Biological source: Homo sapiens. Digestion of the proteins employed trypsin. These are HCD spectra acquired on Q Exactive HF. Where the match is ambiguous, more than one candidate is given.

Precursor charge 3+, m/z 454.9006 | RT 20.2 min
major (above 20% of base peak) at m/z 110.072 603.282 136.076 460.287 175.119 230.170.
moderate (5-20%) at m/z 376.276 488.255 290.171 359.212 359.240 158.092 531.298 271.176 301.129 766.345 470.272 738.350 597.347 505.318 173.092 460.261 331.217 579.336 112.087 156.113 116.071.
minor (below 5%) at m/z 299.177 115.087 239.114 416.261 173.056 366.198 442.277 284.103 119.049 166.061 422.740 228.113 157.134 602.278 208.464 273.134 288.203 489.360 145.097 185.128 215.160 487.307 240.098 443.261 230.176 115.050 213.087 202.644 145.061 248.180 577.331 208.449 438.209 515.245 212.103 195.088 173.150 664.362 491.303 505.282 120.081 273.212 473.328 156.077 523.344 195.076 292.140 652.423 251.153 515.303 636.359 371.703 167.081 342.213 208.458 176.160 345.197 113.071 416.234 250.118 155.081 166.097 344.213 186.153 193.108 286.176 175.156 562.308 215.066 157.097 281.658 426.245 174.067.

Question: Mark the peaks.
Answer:
y1 175.12
y2 288.20
y3 359.24
y4 460.29
y5 597.35
y5(2+) 299.18
b1 359.21
b2 488.26
b3 603.28
b4 766.35
y1-NH3 158.09
y2-NH3 271.18
y3-NH3 342.21
y4-H2O 442.28
y4-NH3 443.26
y5-H2O 579.34
y5-H2O(2+) 290.17
y6-H2O(2+) 371.70
a1 331.22
a2 460.26
a4 738.35
internal-TA-CO 145.10
internal-TA-H2O 155.08
internal-AL-CO 157.13
internal-TA 173.09
internal-AL 185.13
internal-HT 239.11
internal-YH-CO 273.13
internal-TAL 286.18
internal-YH 301.13
immonium H 110.07
immonium R-NH3 112.09
immonium Y 136.08
intact tag 230.17

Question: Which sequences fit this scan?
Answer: [TMT6plex]-EEDYHTALR
Estimated probability: 99%
Lower-ranked matches: none

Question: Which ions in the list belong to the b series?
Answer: b1, b2, b3 and b4.